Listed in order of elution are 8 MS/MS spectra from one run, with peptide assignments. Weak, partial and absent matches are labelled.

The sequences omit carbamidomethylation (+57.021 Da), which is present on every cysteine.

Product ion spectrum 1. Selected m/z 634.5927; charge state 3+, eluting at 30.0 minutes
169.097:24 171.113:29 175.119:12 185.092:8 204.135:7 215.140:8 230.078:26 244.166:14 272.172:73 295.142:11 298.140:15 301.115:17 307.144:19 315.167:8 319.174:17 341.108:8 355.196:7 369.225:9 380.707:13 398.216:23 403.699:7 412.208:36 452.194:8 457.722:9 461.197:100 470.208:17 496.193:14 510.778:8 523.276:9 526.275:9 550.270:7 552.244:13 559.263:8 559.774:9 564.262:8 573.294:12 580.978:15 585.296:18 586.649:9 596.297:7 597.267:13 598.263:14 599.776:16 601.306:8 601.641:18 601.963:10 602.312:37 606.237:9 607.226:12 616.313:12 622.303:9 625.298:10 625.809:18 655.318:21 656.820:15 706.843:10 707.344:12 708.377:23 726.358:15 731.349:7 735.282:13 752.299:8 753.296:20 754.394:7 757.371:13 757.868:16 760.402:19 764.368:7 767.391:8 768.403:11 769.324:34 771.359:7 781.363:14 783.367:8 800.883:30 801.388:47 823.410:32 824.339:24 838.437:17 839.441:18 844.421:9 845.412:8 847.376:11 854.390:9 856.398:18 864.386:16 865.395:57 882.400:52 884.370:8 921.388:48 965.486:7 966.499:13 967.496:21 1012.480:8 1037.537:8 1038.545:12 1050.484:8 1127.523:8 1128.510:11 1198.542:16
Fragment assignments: y_1 +R (175.119) | y_2 +P (272.172) | y_4 +GS[Phospho] (496.193) | y_6 +EQ (753.296) | y_7 +A (824.339) | y_8 +P (921.388) | y_8++ (461.197) | b_3 +GDQ (301.115) | y_4-H3PO4 (398.216) | y_5-H3PO4 (526.275) | y_5-H2O (606.237) | y_5-NH3 (607.226) | y_6-H3PO4 (655.318) | y_6-H2O (735.282) | y_7-H3PO4 (726.358) | y_8-H3PO4 (823.410) | y_8-H3PO4++ (412.208) | y_8-H2O++ (452.194) | b_6-H3PO4 (597.267) | b_9-H3PO4 (882.400) | b_11-H3PO4 (1050.484) | int PAE (298.140)
Proposed peptides:
* GDQVS[Phospho]QN[Deamidated]GLPAEQGS[Phospho]PR at M+1: 0.90
PTMs: phosphorylation on S5, deamidation on N7 and phosphorylation on S15
Intensity explained: 34%
Order taken from the database: G1-Q3, V4-L9, E12-Q13, G14-S15

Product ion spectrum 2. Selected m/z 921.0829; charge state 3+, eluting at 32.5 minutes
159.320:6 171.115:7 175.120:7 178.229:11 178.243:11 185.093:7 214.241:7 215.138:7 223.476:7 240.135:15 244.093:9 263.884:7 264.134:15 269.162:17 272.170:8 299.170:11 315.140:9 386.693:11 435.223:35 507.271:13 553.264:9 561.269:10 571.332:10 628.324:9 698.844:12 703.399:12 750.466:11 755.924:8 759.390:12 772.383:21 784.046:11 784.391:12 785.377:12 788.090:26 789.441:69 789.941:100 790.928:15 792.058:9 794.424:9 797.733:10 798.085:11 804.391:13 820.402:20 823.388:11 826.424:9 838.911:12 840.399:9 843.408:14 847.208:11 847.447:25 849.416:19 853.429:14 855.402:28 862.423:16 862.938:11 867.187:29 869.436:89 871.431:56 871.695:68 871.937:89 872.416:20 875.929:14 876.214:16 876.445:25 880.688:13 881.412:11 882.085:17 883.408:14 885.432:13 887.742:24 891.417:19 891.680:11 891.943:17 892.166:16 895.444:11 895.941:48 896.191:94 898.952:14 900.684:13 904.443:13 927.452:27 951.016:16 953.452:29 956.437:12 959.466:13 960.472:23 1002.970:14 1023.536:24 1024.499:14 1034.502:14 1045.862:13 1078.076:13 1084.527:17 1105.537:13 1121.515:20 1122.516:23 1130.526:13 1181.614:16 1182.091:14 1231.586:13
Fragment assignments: y_1 +R (175.120) | y_2 +P (272.170) | y_7 (772.383) | y_7++ (386.693) | y_8 +P (869.436) | y_8++ (435.223) | y_10 +SQ (1084.527) | y_13++ +PSQ (698.844) | b_2 +DQ (244.093) | y_17-H3PO4++ (881.412)
Proposed peptides:
* DQPDGTSLSPAQS[Phospho]PSQSQPPAACTPR at M+1: 0.25
* DQPDGTSLS[Phospho]PAQSPSQSQPPAACTPR at M+1: 0.20
* DQPDGTS[Phospho]LSPAQSPSQSQPPAACTPR at M+1: 0.05

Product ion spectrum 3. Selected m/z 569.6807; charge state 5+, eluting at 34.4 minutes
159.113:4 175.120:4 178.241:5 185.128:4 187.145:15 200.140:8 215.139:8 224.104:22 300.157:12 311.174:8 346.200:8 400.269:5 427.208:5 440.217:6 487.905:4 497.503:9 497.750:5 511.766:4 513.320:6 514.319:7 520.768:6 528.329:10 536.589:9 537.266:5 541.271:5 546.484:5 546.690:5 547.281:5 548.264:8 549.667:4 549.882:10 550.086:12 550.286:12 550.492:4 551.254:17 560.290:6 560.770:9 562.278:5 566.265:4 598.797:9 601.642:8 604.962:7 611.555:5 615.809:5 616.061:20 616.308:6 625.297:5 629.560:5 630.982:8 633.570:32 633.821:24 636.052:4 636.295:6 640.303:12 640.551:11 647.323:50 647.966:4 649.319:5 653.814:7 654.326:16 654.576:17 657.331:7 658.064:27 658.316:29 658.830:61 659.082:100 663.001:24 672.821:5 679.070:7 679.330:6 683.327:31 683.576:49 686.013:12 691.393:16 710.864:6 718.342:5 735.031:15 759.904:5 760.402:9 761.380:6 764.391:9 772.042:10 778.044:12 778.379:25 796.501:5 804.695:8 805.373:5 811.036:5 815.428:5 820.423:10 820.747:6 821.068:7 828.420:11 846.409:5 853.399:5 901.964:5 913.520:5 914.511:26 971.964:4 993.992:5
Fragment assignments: y_3 +RPK (400.269) | y_4 +Q (528.329) | y_5 +Y (691.393) | y_5++ (346.200) | y_6 +E (820.423) | y_12++ (764.391) | y_13++ +Q (828.420) | y_14++ +F (901.964) | y_14+++ (601.642) | y_16++ +PS (993.992) | y_16+++ (663.001) | y_20+++ (853.399) | b_2 +IT (215.139) | b_13++ (805.373) | b_13+++ (537.266) | b_18+++ (718.342) | a_2 (187.145) | precursor-H3PO4^5 (549.882) | precursor-H3PO4^5 M+1 (550.086) | precursor-H3PO4^5 M+2 (550.286) | precursor-H3PO4^5 M+3 (550.492)
Proposed peptides:
* ITAKEFS[Phospho]PSFQHREN[Deamidated]GLEYQRPK at M+1: 0.40

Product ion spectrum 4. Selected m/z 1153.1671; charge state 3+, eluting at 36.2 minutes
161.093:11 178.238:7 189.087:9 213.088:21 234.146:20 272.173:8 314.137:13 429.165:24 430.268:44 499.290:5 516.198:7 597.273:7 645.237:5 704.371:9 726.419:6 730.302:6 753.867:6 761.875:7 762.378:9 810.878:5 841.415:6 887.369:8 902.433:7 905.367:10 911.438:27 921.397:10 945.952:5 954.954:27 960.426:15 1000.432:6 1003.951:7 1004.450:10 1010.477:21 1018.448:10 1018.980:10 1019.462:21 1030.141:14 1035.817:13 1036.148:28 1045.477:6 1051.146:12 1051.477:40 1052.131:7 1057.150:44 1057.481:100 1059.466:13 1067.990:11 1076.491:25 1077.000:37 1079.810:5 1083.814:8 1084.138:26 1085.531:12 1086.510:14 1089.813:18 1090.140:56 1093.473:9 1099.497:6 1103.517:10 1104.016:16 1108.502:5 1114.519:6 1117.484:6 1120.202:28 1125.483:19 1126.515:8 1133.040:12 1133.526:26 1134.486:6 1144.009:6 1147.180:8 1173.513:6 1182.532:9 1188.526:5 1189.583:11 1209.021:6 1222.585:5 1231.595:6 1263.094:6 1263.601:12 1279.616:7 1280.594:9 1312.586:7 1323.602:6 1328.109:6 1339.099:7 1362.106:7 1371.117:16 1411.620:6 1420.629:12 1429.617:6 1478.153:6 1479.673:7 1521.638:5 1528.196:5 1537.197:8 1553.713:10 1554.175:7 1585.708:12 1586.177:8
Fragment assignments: y_2 +SK (234.146) | y_4 +PV (430.268) | y_5 +S[Phospho] (597.273) | y_14++ (810.878) | y_17++ +PSD (960.426) | y_18++ +S (1003.951) | y_20++ +DQ (1125.483) | y_29+++ (1089.813) | b_2 +TS (189.087) | y_5-H3PO4 (499.290) | y_7-H3PO4 (726.419) | y_10-H3PO4 (1085.531) | y_12-H3PO4 (1279.616) | y_13-H3PO4++ (704.371) | y_14-H3PO4++ (761.875) | y_17-H3PO4++ (911.438) | y_18-H3PO4++ (954.954) | y_19-H3PO4++ (1018.980) | y_19-NH3++ (1059.466) | y_20-H3PO4++ (1076.491) | y_21-H3PO4++ (1133.040) | y_21-NH3++ (1173.513) | y_22-H3PO4++ (1189.583) | y_23-H3PO4++ (1263.094) | y_25-H3PO4++ (1371.117) | y_25-NH3++ (1411.620) | b_11-H2O (1188.526) | a_2 (161.093) | int PDT (314.137) | int PDTD (429.165) | int PDTDS (516.198) | int PDTDSE (645.237) | y_14-H3PO4++ M+1 (762.378) | y_18++ M+1 (1004.450) | y_20-H3PO4++ M+1 (1077.000) | y_29+++ M+1 (1090.140) | y_23-H3PO4++ M+1 (1263.601)
Proposed peptides:
* TSPDTDSEM[Oxidation]LIDQSPSDDKGHTEENLS[Phospho]PVSK at M+2: 0.60
* TSPDTDSEM[Oxidation]LIDQ[Deamidated]SPSDDKGHTEENLS[Phospho]PVSK at M+1: 0.40

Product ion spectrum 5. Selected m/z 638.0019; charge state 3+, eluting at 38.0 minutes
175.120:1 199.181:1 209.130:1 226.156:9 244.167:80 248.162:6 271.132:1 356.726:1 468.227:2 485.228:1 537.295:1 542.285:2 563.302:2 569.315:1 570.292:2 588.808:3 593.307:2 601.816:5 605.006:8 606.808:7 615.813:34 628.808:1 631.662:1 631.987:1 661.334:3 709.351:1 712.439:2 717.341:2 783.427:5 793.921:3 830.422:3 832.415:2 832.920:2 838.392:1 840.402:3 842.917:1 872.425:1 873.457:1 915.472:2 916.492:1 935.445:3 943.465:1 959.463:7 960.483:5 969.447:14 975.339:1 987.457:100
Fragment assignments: y_2 +TK (248.162) | y_5 +ISD (563.302) | y_14++ (842.917) | b_14++ (832.415) | y_14-H3PO4++ (793.921) | b_10-H3PO4++ (569.315) | b_14-H3PO4++ (783.427) | a_2 (199.181) | precursor-H3PO4+++ (605.006) | precursor-H2O+++ (631.662) | precursor-NH3+++ (631.987) | b_14++ M+1 (832.920)
Proposed peptides:
* LLGTRKS[Phospho]FDHLISDTK at M+1: 0.55
* LLGT[Phospho]RKSFDHLISDTK at M+1: 0.20

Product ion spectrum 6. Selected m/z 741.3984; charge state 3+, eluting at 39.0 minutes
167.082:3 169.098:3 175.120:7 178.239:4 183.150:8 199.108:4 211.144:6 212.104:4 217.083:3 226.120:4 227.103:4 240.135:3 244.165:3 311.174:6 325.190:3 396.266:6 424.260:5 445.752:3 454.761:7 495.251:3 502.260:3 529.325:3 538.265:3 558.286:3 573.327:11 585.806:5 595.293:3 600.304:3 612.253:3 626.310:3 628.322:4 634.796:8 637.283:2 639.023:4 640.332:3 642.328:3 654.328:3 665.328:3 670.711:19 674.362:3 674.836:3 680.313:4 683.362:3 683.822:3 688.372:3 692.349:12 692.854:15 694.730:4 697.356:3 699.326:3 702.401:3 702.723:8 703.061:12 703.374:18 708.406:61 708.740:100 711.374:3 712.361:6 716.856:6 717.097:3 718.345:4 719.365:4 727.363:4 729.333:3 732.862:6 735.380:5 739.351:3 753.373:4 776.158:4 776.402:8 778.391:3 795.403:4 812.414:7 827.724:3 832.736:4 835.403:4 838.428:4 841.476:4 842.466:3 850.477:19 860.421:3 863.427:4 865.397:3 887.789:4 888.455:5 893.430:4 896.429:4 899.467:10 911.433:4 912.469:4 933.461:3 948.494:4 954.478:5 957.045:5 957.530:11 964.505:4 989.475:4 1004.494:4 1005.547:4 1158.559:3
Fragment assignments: y_1 +R (175.120) | y_4 +PTR (529.325) | y_7++ +EIH (454.761) | y_14++ (899.467) | y_17+++ +PNV (703.374) | b_2 +LP (211.144) | b_3 +N (325.190) | b_4 +V (424.260) | y_7-H2O++ (445.752) | y_14-H3PO4++ (850.477) | y_16-H3PO4++ (957.045) | y_17-H3PO4++ (1005.547) | b_14-NH3++ (838.428) | a_2 (183.150) | a_4 (396.266) | precursor-H3PO4+++ (708.406) | precursor-NH3+++ (735.380) | int PNV (311.174) | precursor-H3PO4+++ M+1 (708.740)
Proposed peptides:
* LPNVPLQRS[Phospho]LDEIHPTRR at M+1: 0.80

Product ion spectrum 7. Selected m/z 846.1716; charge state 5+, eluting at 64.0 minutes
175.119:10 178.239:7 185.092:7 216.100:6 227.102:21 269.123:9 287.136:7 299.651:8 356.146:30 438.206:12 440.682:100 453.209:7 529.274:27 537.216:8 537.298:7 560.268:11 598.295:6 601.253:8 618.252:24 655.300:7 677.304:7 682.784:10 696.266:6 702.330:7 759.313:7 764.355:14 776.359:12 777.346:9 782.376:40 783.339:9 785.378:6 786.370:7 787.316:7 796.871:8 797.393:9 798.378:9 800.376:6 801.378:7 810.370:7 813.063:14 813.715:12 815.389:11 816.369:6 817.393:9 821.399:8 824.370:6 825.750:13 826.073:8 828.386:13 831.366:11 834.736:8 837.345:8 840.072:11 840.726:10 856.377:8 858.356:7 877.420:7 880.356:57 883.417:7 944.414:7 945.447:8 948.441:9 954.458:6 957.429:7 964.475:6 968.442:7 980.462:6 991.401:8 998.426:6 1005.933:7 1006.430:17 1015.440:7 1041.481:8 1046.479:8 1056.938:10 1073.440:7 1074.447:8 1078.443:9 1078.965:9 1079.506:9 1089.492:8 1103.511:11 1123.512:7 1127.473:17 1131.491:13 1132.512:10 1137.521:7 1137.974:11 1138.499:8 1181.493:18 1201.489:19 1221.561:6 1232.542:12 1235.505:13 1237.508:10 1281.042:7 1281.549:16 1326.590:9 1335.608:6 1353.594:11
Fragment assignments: y_1 +R (175.119) | y_4 +PQE (529.274) | y_5 +S[Phospho] (696.266) | y_7 +PS (880.356) | y_7++ (440.682) | y_10 +PEE (1235.505) | y_10++ (618.252) | y_14++ (831.366) | y_17++ +PDH (1005.933) | y_19++ +YT (1137.974) | y_20++ +S (1181.493) | y_22++ +AQ (1281.042) | y_34+++ (1281.549) | b_3 +ASQ (287.136) | b_10 (1073.440) | b_12 +AG (1201.489) | y_5-H3PO4 (598.295) | y_5-H3PO4++ (299.651) | y_7-H3PO4 (782.376) | y_8-H2O (991.401) | y_10-H3PO4 (1137.521) | y_20-H3PO4++ (1132.512) | b_3-H2O (269.123) | b_5-H3PO4 (453.209) | b_11-H3PO4 (1046.479) | b_12-H3PO4 (1103.511) | b_14-H3PO4 (1353.594) | int PS (185.092) | int SQ (216.100) | int PE (227.102) | int PEE (356.146) | y_17++ M+1 (1006.430) | b_10 M+1 (1074.447)
Proposed peptides:
* ASQPS[Phospho]PPAQEAGYSTLAQSYTPDHPSELPEEPSS[Phospho]PQER at M+1: 0.80
* AS[Phospho]QPSPPAQEAGYSTLAQSYTPDHPSELPEEPSS[Phospho]PQER at M+1: 0.05

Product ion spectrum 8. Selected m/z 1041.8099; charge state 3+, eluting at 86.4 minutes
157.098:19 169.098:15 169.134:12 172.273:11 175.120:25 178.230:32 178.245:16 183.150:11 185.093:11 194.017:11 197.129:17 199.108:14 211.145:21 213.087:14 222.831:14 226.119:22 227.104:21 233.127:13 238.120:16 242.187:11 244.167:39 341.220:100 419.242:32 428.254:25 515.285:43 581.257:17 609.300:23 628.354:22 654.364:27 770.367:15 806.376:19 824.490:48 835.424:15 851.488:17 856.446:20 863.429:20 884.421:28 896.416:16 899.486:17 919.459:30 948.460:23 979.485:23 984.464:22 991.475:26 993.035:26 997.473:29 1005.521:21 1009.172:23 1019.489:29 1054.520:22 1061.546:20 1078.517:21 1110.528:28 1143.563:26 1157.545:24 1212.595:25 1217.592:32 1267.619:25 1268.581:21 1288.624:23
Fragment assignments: y_2 +PK (244.167) | y_3 +P (341.220) | y_4 +S (428.254) | y_5 +S (515.285) | y_8 +PVL (824.490) | y_11 +PES[Phospho] (1217.592) | y_11++ (609.300) | b_8 (806.376) | b_9 +I (919.459) | y_20-H3PO4++ (1110.528)
Proposed peptides:
* ASGQSFEVILKS[Phospho]PSDLS[Phospho]PES[Phospho]PVLSSPPK: 0.65
* ASGQSFEVILKSPS[Phospho]DLS[Phospho]PES[Phospho]PVLSSPPK: 0.15
* ASGQSFEVILKS[Phospho]PS[Phospho]DLSPES[Phospho]PVLSSPPK: 0.10

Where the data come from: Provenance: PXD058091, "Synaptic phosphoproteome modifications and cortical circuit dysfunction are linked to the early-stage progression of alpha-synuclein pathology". This sample is of Mus musculus origin. Recorded for this sample: strain: C57; material: sensorimotor cortex homogenate; treatment: alpha-synuclein preformed fibrils; time: 3 months post-injection; extract: phosphopeptide enrichment (PolyMAC). The peptides come from proteins digested with trypsin. Note that the data were acquired on Orbitrap Fusion Lumos with HCD fragmentation.